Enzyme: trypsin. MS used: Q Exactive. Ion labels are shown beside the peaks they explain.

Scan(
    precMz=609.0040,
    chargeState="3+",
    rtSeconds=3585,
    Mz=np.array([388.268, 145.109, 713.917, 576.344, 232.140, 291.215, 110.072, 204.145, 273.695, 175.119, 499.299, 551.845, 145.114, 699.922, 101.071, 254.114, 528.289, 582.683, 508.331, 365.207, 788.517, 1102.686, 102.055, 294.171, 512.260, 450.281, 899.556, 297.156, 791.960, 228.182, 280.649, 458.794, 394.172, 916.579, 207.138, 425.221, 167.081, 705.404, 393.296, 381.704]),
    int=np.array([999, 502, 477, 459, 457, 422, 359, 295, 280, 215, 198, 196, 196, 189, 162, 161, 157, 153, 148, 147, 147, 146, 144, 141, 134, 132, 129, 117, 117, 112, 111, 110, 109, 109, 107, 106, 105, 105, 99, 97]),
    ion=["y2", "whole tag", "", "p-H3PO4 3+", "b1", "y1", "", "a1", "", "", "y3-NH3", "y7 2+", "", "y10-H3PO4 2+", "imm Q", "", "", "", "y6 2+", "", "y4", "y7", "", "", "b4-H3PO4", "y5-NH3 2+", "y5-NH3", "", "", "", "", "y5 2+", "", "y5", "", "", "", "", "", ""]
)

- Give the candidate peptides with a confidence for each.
  (itraq4)-SPS(ph)NISVQK(itraq4)QPK(itraq4) (98%)